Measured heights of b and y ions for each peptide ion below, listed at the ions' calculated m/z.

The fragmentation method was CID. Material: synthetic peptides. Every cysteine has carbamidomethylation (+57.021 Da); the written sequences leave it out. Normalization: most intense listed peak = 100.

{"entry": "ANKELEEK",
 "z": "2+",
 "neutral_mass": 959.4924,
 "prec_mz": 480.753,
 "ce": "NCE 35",
 "ions": [[147.113, 17, "y1"], [186.087, 17, "b2"], [222.116, 11, "b4²⁺"], [276.155, 88, "y2"], [278.658, 4, "b5²⁺"], [314.182, 27, "b3"], [324.166, 11, "y5²⁺"], [343.179, 11, "b6²⁺"], [388.213, 58, "y6²⁺"], [405.198, 18, "y3"], [407.701, 32, "b7²⁺"], [443.225, 31, "b4"], [445.235, 99, "y7²⁺"], [518.282, 49, "y4"], [556.309, 48, "b5"], [647.325, 96, "y5"], [685.352, 100, "b6"], [775.420, 84, "y6"], [814.394, 44, "b7"], [889.463, 4, "y7"]]}

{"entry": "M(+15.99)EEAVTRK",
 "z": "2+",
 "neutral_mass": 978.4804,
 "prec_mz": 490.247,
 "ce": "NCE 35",
 "ions": [[147.113, 15, "y1"], [277.085, 59, "b2"], [303.214, 8, "y2"], [352.208, 14, "y6²⁺"], [404.262, 92, "y3"], [406.128, 50, "b3"], [417.195, 46, "b7²⁺"], [477.165, 43, "b4"], [503.330, 44, "y4"], [574.367, 91, "y5"], [576.233, 11, "b5"], [677.281, 5, "b6"], [703.410, 100, "y6"], [832.452, 15, "y7"], [833.382, 13, "b7"]]}

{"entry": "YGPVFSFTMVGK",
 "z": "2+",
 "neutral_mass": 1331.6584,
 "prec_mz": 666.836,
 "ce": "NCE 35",
 "ions": [[204.134, 4, "y2"], [221.092, 1, "b2"], [303.203, 3, "y3"], [318.145, 3, "b3"], [417.213, 9, "b4"], [434.243, 3, "y4"], [535.291, 5, "y5"], [556.794, 100, "y10²⁺"], [564.282, 14, "b5"], [585.305, 5, "y11²⁺"], [651.314, 3, "b6"], [682.359, 8, "y6"], [769.391, 34, "y7"], [798.382, 1, "b7"], [899.430, 2, "b8"], [916.460, 50, "y8"], [1015.528, 4, "y9"], [1030.470, 2, "b9"], [1112.581, 7, "y10"], [1129.539, 10, "b10"], [1169.602, 3, "y11"], [1186.560, 1, "b11"]]}

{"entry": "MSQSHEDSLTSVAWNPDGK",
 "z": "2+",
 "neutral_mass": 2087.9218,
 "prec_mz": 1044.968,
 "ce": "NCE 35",
 "ions": [[319.161, 3, "y3"], [347.138, 1, "b3"], [416.214, 39, "y4"], [434.170, 2, "b4"], [487.241, 1, "y9²⁺"], [508.211, 1, "b9²⁺"], [530.257, 39, "y5"], [537.764, 1, "y10²⁺"], [571.229, 8, "b5"], [602.251, 2, "b11²⁺"], [637.822, 1, "y12²⁺"], [651.785, 1, "b12²⁺"], [687.304, 2, "b13²⁺"], [695.336, 1, "y13²⁺"], [700.272, 14, "b6"], [716.336, 32, "y6"], [787.373, 94, "y7"], [815.299, 34, "b7"], [828.387, 12, "y15²⁺"], [837.365, 3, "b15²⁺"], [871.903, 10, "y16²⁺"], [886.442, 21, "y8"], [902.331, 8, "b8"], [935.932, 5, "y17²⁺"], [943.405, 5, "b17²⁺"], [971.915, 5, "b18²⁺"], [973.474, 39, "y9"], [979.448, 12, "y18²⁺"], [1015.415, 28, "b9"], [1074.521, 51, "y10"], [1116.463, 20, "b10"], [1187.605, 15, "y11"], [1203.495, 9, "b11"], [1274.638, 33, "y12"], [1302.563, 51, "b12"], [1373.600, 64, "b13"], [1389.664, 31, "y13"], [1518.707, 32, "y14"], [1559.679, 58, "b14"], [1655.766, 22, "y15"], [1673.722, 100, "b15"], [1742.798, 6, "y16"], [1770.775, 1, "b16"], [1885.802, 23, "b17"], [1942.824, 1, "b18"]]}

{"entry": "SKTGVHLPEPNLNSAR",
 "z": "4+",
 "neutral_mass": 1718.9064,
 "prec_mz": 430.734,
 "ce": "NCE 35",
 "ions": [[159.095, 1, "b3²⁺"], [167.098, 1, "y3²⁺"], [175.119, 3, "y1"], [204.115, 1, "b6³⁺"], [216.134, 2, "b2"], [224.119, 4, "y4²⁺"], [237.140, 1, "b5²⁺"], [246.156, 7, "y2"], [274.161, 1, "b8³⁺"], [280.661, 9, "y5²⁺"], [305.669, 1, "b6²⁺"], [317.175, 2, "b9³⁺"], [317.182, 2, "b3"], [333.188, 23, "y3"], [337.683, 1, "y6²⁺"], [362.211, 6, "b7²⁺"], [374.203, 4, "b4"], [386.209, 10, "y7²⁺"], [387.540, 33, "b11³⁺"], [416.555, 16, "y11³⁺"], [425.235, 5, "b12³⁺"], [447.231, 30, "y4"], [450.730, 1, "y8²⁺"], [463.249, 8, "b13³⁺"], [468.585, 1, "y13³⁺"], [473.272, 1, "b5"], [475.259, 28, "b9²⁺"], [492.260, 7, "b14³⁺"], [499.257, 3, "y9²⁺"], [515.939, 1, "b15³⁺"], [523.785, 8, "b10²⁺"], [560.315, 10, "y5"], [580.807, 100, "b11²⁺"], [610.331, 1, "b6"], [624.328, 1, "y11²⁺"], [637.349, 13, "b12²⁺"], [673.862, 1, "y12²⁺"], [674.358, 1, "y6"], [694.370, 2, "b13²⁺"], [702.373, 1, "y13²⁺"], [723.415, 1, "b7"], [771.411, 1, "y7"], [816.944, 1, "y15²⁺"], [949.510, 1, "b9"], [1046.563, 1, "b10"]]}

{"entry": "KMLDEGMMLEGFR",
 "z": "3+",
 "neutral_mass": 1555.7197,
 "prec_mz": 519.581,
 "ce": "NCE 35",
 "ions": [[175.119, 4, "y1"], [187.117, 1, "b3²⁺"], [190.108, 1, "y3²⁺"], [254.629, 4, "y4²⁺"], [260.143, 1, "b2"], [309.152, 1, "b5²⁺"], [311.171, 27, "y5²⁺"], [322.187, 10, "y2"], [373.227, 11, "b3"], [376.692, 30, "y6²⁺"], [379.209, 70, "y3"], [403.183, 7, "b7²⁺"], [442.212, 3, "y7²⁺"], [468.703, 30, "b8²⁺"], [470.723, 5, "y8²⁺"], [488.254, 8, "b4"], [508.251, 100, "y4"], [525.245, 5, "b9²⁺"], [535.244, 1, "y9²⁺"], [589.766, 88, "b10²⁺"], [592.757, 1, "y10²⁺"], [617.296, 4, "b5"], [618.277, 15, "b11²⁺"], [621.336, 46, "y5"], [649.299, 5, "y11²⁺"], [674.318, 7, "b6"], [691.811, 10, "b12²⁺"], [752.376, 15, "y6"], [805.358, 31, "b7"], [883.416, 1, "y7"], [936.399, 24, "b8"], [940.438, 1, "y8"], [1049.483, 4, "b9"]]}

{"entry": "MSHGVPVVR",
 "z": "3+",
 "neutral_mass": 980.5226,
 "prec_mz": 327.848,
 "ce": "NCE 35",
 "ions": [[137.597, 1, "y2²⁺"], [175.119, 3, "y1"], [178.573, 1, "b3²⁺"], [187.132, 1, "y3²⁺"], [207.084, 1, "b4²⁺"], [219.080, 18, "b2"], [235.658, 100, "y4²⁺"], [256.618, 14, "b5²⁺"], [274.187, 12, "y2"], [285.192, 1, "y5²⁺"], [305.144, 9, "b6²⁺"], [313.703, 4, "y6²⁺"], [354.679, 4, "b7²⁺"], [356.139, 14, "b3"], [373.256, 7, "y3"], [382.232, 2, "y7²⁺"], [404.213, 1, "b8²⁺"], [413.160, 1, "b4"], [425.748, 30, "y8²⁺"], [470.309, 33, "y4"], [512.229, 30, "b5"], [569.377, 1, "y5"], [609.281, 1, "b6"], [626.398, 1, "y6"], [708.350, 1, "b7"]]}